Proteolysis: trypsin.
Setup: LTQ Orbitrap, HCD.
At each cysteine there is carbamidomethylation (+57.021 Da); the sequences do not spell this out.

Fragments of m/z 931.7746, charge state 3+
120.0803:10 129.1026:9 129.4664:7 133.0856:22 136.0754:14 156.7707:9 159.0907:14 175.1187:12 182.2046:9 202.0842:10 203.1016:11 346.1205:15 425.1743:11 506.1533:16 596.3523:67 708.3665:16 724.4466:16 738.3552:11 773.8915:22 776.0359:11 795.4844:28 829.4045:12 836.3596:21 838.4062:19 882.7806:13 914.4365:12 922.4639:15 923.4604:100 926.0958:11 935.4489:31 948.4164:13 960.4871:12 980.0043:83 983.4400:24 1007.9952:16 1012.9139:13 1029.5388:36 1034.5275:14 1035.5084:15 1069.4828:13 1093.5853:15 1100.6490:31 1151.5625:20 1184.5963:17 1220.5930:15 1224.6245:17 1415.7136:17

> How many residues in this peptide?
Residues: 25.

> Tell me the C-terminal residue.
R, arginine.

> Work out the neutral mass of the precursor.
2792.302 Da, obtained as 3 × (m/z − 1.00728).

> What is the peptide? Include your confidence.
TEDM[Oxidation]DQVLGLEMGADDYVAKPVQPR (very strong)

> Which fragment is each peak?
y17^2+ 923.4604 | y18^2+ 980.0043 | y5 596.3523 | y19^2+ 1029.5388 | y7 795.4844 | y14^2+ 773.8915 | y15^2+ 838.4062 | y13 1415.7136 | y13^2+ 708.3665 | int(DM[Oxidation]DQ) 506.1533 | y6 724.4466 | b3 346.1205 | imm. Y 136.0754 | y15-H2O^2+ 829.4045 | y1 175.1187 | prec-NH3^3+ 926.0958 | a2 203.1016

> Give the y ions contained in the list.
y1, y5, y6, y7, y13, y14, y15, y17, y18 and y19.

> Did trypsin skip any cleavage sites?
No missed sites.